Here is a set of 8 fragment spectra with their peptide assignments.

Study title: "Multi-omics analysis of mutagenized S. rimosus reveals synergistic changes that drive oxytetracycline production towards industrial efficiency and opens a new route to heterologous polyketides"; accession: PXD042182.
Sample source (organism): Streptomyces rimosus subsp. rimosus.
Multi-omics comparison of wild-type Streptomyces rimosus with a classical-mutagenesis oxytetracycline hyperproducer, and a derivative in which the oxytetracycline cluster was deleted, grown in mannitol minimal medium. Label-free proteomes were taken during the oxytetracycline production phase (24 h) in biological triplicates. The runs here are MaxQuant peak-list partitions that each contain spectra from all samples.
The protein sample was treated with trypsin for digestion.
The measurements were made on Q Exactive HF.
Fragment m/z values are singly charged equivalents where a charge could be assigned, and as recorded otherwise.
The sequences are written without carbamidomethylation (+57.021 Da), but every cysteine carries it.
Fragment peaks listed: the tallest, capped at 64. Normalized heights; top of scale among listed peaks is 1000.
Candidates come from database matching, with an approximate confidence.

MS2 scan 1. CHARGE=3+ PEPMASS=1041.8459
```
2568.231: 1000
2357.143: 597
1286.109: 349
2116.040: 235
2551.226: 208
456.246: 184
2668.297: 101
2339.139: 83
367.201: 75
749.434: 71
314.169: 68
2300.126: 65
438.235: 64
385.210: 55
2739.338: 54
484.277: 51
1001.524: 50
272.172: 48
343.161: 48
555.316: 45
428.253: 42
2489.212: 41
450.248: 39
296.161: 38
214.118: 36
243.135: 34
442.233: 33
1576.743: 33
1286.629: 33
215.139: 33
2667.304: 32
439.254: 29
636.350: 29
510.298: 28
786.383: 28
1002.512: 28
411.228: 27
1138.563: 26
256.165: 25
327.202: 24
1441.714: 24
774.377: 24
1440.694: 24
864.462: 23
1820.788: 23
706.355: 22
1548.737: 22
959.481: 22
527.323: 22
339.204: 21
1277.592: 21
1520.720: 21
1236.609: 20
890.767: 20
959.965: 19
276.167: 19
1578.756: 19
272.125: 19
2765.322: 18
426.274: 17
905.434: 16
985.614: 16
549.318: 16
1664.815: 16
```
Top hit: ELAAAVPDGPSPTGPVSHSSQHHDLSVFAGR
Probability: 99%
Modified residues: none
Intensity explained: 53%
Protein's organism: Streptomyces rimosus
Neutral mass: 3122.516 Da
Order not shown by the fragments: E1-L2, P7-D8, P10-S11, P12-T13, G14-H18, S19-H22, F28-R31
Labelled peaks:
450.248: y4
549.318: y5
636.350: y6
749.434: y7
864.462: y8
1001.524: y9
1440.694: y13
959.481: y18^2
2116.040: y20
2300.126: y22
2357.143: y23
2668.297: y26
2739.338: y27
243.135: b2
314.169: b3
385.210: b4
456.246: b5
555.316: b6
2339.139: y23-18
2551.226: y25-18
296.161: b3-18
367.201: b4-18
438.235: b5-18
215.139: a2
428.253: a5
527.323: a6
214.118: internal-AAA
256.165: internal-LAA
327.202: internal-LAAA
339.204: internal-AAVP
343.161: internal-SPTG

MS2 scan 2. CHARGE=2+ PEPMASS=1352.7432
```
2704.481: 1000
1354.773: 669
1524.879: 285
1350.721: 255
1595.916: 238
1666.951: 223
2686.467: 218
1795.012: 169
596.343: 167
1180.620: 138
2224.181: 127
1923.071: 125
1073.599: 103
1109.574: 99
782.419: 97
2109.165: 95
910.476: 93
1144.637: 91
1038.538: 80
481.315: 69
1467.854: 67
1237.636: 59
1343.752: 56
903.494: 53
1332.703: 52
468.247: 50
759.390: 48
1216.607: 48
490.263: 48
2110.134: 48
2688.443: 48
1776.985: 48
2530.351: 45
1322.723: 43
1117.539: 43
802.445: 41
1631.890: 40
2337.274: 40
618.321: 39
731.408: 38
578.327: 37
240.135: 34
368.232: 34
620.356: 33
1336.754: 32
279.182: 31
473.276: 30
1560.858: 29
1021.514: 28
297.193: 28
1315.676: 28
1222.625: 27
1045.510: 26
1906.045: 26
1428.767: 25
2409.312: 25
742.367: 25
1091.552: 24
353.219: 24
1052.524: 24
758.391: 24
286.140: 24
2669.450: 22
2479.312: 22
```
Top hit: KPAALDWQQAAGLPLAGLTALQSLDR
Probability: 99%
Modified residues: none
Intensity explained: 86%
Protein's organism: Streptomyces rimosus
Neutral mass: 2703.472 Da
Order not shown by the fragments: K1-A3, P14-L15, G17-L18, S23-D25
Labelled peaks:
490.263: y4
618.321: y5
731.408: y6
802.445: y7
903.494: y8
1073.599: y10
1144.637: y11
1354.773: y13
1467.854: y14
1524.879: y15
1595.916: y16
1666.951: y17
1795.012: y18
1923.071: y19
2109.165: y20
2224.181: y21
2337.274: y22
297.193: b3
368.232: b4
481.315: b5
596.343: b6
782.419: b7
910.476: b8
1038.538: b9
1109.574: b10
1180.620: b11
1237.636: b12
1350.721: b13
1560.858: b15
1631.890: b16
2530.351: b25
1336.754: y13-18
1776.985: y18-18
1906.045: y19-17
279.182: b3-18
578.327: b6-18
1021.514: b9-17
1332.703: b13-18
1322.723: a13
1343.752: precursor-18^2
2704.481: precursor
240.135: internal-PAA
353.219: internal-PAAL
468.247: internal-PAALD

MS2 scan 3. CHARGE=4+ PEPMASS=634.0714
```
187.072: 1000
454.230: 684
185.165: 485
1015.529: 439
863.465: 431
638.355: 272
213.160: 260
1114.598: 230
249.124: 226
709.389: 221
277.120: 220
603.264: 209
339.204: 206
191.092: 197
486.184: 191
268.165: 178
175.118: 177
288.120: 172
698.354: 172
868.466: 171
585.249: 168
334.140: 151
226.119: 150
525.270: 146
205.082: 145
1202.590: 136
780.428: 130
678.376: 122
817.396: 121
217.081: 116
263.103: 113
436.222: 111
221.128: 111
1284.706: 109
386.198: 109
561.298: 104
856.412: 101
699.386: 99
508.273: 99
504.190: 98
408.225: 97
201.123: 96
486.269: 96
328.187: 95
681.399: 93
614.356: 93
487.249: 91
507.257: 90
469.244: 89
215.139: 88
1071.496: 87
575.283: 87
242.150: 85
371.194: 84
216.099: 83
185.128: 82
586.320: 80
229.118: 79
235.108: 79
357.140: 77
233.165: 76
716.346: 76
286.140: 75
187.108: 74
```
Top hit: DATSEVLTGSQLVPGLADALAATFEG
Probability: 90%
Modified residues: none
Intensity explained: 39%
Protein's organism: Streptomyces rimosus
Neutral mass: 2532.256 Da
Order not shown by the fragments: D1-A2, S4-E5, G9-L12, V13-F24, E25-G26
Labelled peaks:
205.082: y2
187.072: b2
288.120: b3
504.190: b5
603.264: b6
716.346: b7
817.396: b8
1202.590: b12
334.140: y3-18
357.140: b4-18
486.184: b5-18
585.249: b6-18
856.412: b9-18
1071.496: b11-18
242.150: internal-GLA
268.165: internal-PGL
339.204: internal-PGLA
371.194: internal-LADA
454.230: internal-PGLAD
525.270: internal-PGLADA

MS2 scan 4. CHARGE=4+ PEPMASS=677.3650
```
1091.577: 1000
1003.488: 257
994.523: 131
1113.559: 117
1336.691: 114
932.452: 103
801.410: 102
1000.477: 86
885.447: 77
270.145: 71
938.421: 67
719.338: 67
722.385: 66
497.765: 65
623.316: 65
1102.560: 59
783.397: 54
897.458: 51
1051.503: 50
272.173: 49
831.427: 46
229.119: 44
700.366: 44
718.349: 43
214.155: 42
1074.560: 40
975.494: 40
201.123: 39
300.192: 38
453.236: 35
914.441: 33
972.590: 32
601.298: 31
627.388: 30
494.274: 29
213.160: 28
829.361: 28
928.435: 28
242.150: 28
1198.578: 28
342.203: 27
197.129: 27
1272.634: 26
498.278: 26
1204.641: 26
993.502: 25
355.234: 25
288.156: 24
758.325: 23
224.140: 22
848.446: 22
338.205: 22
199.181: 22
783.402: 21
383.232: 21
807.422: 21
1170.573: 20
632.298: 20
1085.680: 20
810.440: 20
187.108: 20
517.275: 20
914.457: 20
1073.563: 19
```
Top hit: TRDEVVTMAVTSVLIPPSAAGHWLR
Probability: 90%
Modified residues: none
Intensity explained: 59%
Protein's organism: Streptomyces rimosus
Neutral mass: 2705.431 Da
Order not shown by the fragments: T1-V5, T11-I15, P17-S18, A19-R25
Labelled peaks:
810.440: y7
994.523: y9
497.765: y9^2
1091.577: y10
601.298: b5
700.366: b6
801.410: b7
932.452: b8
1003.488: b9
1102.560: b10
1073.563: y10-18
1074.560: y10-17
783.397: b7-18
914.441: b8-18
1272.634: b12-18
848.446: b16-17^2
975.494: a9
187.108: internal-SV
201.123: internal-VT
213.160: internal-VL
229.119: internal-EV
270.145: internal-VTS-18
288.156: internal-VTS
300.192: internal-VVT

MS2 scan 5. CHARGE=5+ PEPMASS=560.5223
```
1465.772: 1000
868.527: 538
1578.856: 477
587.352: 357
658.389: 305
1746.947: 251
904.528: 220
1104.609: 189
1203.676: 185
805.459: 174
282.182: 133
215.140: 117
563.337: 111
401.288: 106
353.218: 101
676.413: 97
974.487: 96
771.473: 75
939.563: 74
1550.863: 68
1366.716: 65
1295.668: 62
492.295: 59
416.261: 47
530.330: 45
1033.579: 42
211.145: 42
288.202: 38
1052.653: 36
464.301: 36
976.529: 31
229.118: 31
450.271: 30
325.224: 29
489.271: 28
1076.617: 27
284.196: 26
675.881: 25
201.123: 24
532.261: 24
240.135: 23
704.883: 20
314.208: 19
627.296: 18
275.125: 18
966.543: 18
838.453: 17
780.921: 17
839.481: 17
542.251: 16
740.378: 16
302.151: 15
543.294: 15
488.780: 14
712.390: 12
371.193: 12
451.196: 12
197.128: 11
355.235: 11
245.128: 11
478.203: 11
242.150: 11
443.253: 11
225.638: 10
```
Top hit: VALAHPHLHGAVFDLPALAPLAGELIR
Probability: 99%
Modified residues: none
Intensity explained: 76%
Protein's organism: Streptomyces rimosus
Neutral mass: 2797.575 Da
Order not shown by the fragments: V1-L3, P6-H9, I26-R27
Labelled peaks:
288.202: y2
401.288: y3
530.330: y4
587.352: y5
658.389: y6
771.473: y7
868.527: y8
939.563: y9
1052.653: y10
284.196: b3
355.235: b4
492.295: b5
488.780: b9^2
1033.579: b10
1104.609: b11
1203.676: b12
675.881: b13^2
1465.772: b14
1578.856: b15
838.453: b16^2
1746.947: b17
780.921: b15-18^2
464.301: a5
1076.617: a11
1550.863: a15
201.123: internal-DL-28
211.145: internal-LP
229.118: internal-DL
242.150: internal-LAG
282.182: internal-LPA
353.218: internal-PALA
371.193: internal-LAGE
450.271: internal-PALAP

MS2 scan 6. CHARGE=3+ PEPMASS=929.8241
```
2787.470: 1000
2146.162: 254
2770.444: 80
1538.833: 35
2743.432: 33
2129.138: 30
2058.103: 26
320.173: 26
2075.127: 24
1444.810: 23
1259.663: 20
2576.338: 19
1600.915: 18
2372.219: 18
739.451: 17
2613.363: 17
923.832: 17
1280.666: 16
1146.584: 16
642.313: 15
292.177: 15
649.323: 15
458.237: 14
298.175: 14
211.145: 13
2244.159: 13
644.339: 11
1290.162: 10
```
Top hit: PLSTGADAPTFERPGFTFRPLAVPSR
Probability: 90%
Modified residues: none
Intensity explained: 84%
Protein's organism: Streptomyces rimosus
Neutral mass: 2786.450 Da
Order not shown by the fragments: P1-L2, T4-D7, P9-E12, P14-R19, P20-S25
Labelled peaks:
739.451: y7
1444.810: y13
1600.915: y14
2075.127: y18
2146.162: y19
211.145: b2
298.175: b3
642.313: b7
2613.363: b25
2058.103: y18-17
2129.138: y19-17
2244.159: y20-17
2372.219: y22-17
1280.666: y24-17^2
923.832: precursor-18^3
2787.470: precursor

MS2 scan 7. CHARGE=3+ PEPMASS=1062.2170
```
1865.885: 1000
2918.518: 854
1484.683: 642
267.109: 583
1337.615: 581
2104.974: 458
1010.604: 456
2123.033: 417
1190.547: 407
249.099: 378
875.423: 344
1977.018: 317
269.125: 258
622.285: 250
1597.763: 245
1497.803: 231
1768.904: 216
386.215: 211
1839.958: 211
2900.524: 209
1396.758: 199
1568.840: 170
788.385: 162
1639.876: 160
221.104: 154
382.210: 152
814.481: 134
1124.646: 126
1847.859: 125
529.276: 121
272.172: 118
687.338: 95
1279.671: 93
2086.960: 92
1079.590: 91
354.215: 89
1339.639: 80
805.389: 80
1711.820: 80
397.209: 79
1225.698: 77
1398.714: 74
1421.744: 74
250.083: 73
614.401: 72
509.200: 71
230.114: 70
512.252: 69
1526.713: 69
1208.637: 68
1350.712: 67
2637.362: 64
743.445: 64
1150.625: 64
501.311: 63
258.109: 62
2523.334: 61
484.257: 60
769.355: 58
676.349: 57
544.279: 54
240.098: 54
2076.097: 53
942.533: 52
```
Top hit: EHPAIDFVSLVHAEAATGNTNPVAEIGAVVR
Probability: 99%
Modified residues: none
Intensity explained: 42%
Protein's organism: Streptomyces rimosus
Neutral mass: 3183.629 Da
Order not shown by the fragments: E1-H2, P3-I5, D6-L10, G18-N19, P22-V23, G27-R31
Labelled peaks:
501.311: y5
614.401: y6
743.445: y7
814.481: y8
1010.604: y10
1124.646: y11
1225.698: y12
1396.758: y14
1497.803: y15
1568.840: y16
1639.876: y17
1768.904: y18
1839.958: y19
1977.018: y20
2076.097: y21
2637.362: y26
2918.518: y29
267.109: b2
1208.637: b11
2900.524: y29-18
249.099: b2-18
1398.714: b13-18
230.114: internal-ATG
382.210: internal-NPVA
397.209: internal-PAID
544.279: internal-PAIDF

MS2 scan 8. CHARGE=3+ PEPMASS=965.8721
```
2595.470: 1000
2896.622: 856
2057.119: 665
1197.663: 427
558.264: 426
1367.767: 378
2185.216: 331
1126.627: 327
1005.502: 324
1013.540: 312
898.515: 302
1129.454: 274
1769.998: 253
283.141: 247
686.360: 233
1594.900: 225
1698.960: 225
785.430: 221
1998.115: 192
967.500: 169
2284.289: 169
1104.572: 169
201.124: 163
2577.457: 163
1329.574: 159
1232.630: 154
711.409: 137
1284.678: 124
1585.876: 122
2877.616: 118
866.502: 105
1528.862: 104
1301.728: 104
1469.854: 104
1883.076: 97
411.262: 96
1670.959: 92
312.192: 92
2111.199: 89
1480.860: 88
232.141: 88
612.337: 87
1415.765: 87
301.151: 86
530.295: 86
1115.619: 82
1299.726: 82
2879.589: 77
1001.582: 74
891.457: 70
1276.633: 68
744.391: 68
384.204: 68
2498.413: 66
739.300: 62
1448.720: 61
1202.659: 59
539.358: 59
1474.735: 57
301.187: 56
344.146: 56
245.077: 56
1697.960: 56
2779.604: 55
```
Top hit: DGKPTLVKPEHVNLGLAIDLVKPNGDR
Probability: 99%
Modified residues: none
Intensity explained: 66%
Protein's organism: Streptomyces rimosus
Neutral mass: 2894.594 Da
Order not shown by the fragments: D1-K3, T5-L6, P9-H11, P23-R27
Labelled peaks:
558.264: y5
686.360: y6
785.430: y7
898.515: y8
1013.540: y9
1126.627: y10
1197.663: y11
1367.767: y13
1480.860: y14
1594.900: y15
2057.119: y19
2185.216: y20
2284.289: y21
2498.413: y23
2595.470: y24
301.151: b3
612.337: b6
711.409: b7
1202.659: b11
1301.728: b12
1415.765: b13
1528.862: b14
1585.876: b15
1698.960: b16
1769.998: b17
1883.076: b18
1998.115: b19
2111.199: b20
2577.457: y24-18
283.141: b3-18
1670.959: a16
312.192: internal-PTL
411.262: internal-PTLV
539.358: internal-PTLVK